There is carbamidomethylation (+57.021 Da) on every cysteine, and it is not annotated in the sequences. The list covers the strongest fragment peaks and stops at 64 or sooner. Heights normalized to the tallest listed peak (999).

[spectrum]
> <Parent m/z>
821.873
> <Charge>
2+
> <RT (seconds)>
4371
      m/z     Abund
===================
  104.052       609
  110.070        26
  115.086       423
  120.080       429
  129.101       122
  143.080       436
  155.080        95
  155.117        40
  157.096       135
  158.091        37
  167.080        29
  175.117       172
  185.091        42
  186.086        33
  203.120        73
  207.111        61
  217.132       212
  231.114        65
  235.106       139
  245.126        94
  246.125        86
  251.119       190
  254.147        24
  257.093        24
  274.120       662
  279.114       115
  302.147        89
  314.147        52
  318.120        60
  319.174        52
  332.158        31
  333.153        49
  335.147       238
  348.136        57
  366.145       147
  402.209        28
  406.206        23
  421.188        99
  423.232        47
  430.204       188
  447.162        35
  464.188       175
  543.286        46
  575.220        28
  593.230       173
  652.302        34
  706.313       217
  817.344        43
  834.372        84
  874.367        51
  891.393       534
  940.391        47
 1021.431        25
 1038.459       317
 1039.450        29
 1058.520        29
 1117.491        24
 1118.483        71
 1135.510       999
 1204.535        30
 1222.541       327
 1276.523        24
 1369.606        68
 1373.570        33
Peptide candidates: {"(+43.01)-VMFSPFGQIEECR": "very high"}
PTMs: carbamylation on the N-terminus
Monoisotopic mass: 1641.7279 Da
Matched intensity: 91%
Bond coverage: 12 of 12
Source protein: CUGBP Elav-like family member 2 (CELF2, O95319)
Residues: 150-162
Precursor neutral mass: 1641.731 Da
Peak identities:
175.12	y_1
335.15	y_2
464.19	y_3
593.23	y_4
706.31	y_5
834.37	y_6
891.39	y_7
1038.46	y_8
1135.51	y_9
1222.54	y_10
1369.61	y_11
143.08	b_1
274.12	b_2
421.19	b_3
158.09	y_1-NH3
318.12	y_2-NH3
447.16	y_3-NH3
575.22	y_4-H2O
817.34	y_6-NH3
874.37	y_7-NH3
1021.43	y_8-NH3
1117.49	y_9-H2O
1118.48	y_9-NH3
1204.54	y_10-H2O
115.09	a_1
246.13	a_2
157.10	internal SP-CO
167.08	internal SP-H2O
185.09	internal SP
186.09	internal GQ
207.11	internal FS-CO
217.13	internal PF-CO
235.11	internal FS
245.13	internal PF
251.12	internal MF-CO
279.11	internal MF
302.15	internal PFG
314.15	internal FSP-H2O
332.16	internal FSP
333.15	internal FGQ
348.14	internal MFS-H2O
366.15	internal MFS
430.20	internal PFGQ
543.29	internal PFGQI
104.05	imm(M)
120.08	imm(F)

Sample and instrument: Origin (species): Homo sapiens. The sample: clinical group: histologically normal; time: adult; material: CD4+ T cells; extract: basic reversed-phase peptide fractionation; method: basic reversed-phase fractionation, LTQ Orbitrap Velos; fraction: 14. Enzyme: trypsin. Spectra were acquired by HCD fragmentation.